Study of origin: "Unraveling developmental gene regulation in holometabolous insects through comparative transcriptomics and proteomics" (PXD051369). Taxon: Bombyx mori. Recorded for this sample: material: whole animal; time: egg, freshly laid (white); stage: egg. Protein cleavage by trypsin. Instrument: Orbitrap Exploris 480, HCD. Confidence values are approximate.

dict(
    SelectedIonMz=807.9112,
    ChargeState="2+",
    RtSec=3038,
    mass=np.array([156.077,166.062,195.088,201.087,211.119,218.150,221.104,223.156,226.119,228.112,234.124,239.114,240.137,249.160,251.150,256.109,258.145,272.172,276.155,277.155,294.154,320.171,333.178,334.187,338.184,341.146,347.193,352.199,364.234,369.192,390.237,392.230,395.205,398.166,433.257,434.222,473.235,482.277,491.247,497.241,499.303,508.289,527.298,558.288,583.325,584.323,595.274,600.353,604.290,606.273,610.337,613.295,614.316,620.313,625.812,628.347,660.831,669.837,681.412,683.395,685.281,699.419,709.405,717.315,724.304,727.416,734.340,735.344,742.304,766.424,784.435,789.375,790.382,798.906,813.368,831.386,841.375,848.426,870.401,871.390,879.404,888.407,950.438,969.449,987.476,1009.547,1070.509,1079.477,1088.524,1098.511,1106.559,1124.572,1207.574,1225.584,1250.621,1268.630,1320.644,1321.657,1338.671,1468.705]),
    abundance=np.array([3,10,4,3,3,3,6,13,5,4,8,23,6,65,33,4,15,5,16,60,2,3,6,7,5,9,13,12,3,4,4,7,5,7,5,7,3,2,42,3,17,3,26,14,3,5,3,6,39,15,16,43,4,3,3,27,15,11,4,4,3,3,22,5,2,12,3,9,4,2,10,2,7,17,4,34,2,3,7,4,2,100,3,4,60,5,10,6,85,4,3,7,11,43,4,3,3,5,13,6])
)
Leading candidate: YIIHTVGPQDGSAEK
Est. probability: 99%
Other possibilities: none found
Monoisotopic mass: 1613.8049 Da
Precursor error: +1.8 ppm
Backbone bonds with an ion: 12 of 14
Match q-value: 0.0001
Neutral mass: 1613.808 Da
Stretches of unproven order: Y1-I2, P8-Q9
Ion assignments:
201.087 internal-AE
211.119 internal-HT-CO
221.104 internal-HT-H2O
223.156 internal-IH-CO
226.119 internal-PQ
239.114 internal-HT
249.160 a2
251.150 internal-IH
258.145 y2-H2O
276.155 y2
277.155 b2
320.171 internal-HTV-H2O
334.187 internal-IHT-H2O
338.184 internal-HTV
341.146 internal-PQD
347.193 y3
352.199 internal-IHT
364.234 internal-IIH
390.237 b3
395.205 internal-HTVG
398.166 internal-GPQD
434.222 y4
473.235 y5-H2O
491.247 y5
499.303 a4
527.298 b4
600.353 a5
604.290 y12-H2O++
606.273 y6
610.337 b5-H2O
613.295 y12++
625.812 b12-H2O++
628.347 b5
660.831 y13-H2O++
669.837 y13++
699.419 a6
709.405 b6-H2O
727.416 b6
766.424 b7-H2O
784.435 b7
798.906 parent-H2O++
813.368 y8-H2O
831.386 y8
870.401 y9-H2O
888.407 y9
987.476 y10
1009.547 b9
1070.509 y11-H2O
1088.524 y11
1106.559 b10-H2O
1124.572 b10
1207.574 y12-H2O
1225.584 y12
1250.621 b12-H2O
1268.630 b12
1320.644 y13-H2O
1321.657 b13-H2O
1338.671 y13
1468.705 b14